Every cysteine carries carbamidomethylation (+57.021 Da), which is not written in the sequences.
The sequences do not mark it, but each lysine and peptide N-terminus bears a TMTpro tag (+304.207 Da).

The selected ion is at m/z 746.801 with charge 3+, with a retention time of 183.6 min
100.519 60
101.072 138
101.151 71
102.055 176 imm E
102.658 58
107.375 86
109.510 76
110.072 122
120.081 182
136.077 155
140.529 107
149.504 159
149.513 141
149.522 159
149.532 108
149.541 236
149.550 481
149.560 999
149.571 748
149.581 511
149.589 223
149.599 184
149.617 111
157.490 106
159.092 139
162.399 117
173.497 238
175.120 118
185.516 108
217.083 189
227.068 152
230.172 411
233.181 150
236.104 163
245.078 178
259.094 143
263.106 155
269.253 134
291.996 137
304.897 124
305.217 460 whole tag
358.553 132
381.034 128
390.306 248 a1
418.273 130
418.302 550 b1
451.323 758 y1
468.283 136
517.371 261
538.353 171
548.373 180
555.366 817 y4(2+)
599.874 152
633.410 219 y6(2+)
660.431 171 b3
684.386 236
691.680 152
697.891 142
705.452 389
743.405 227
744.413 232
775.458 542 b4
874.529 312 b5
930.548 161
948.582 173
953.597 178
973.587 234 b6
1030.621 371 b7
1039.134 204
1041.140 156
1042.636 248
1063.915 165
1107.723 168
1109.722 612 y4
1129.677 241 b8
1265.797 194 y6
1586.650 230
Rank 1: ILEDVVGVPEKK
Match confidence: 99%
Could also be: nothing close
Mods: only the fixed ones | Molecular formula: C84[13C]21H179N17[15N]6O28 | Bonds covered: 8 of 11 | Protein: Targeting protein for Xklp2 (Tpx2, A2APB8) | Neutral mass: 2237.381 Da

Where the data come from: Taxon: Mus musculus. Digest: trypsin. The spectra come from Orbitrap Fusion, and fragmentation was by HCD.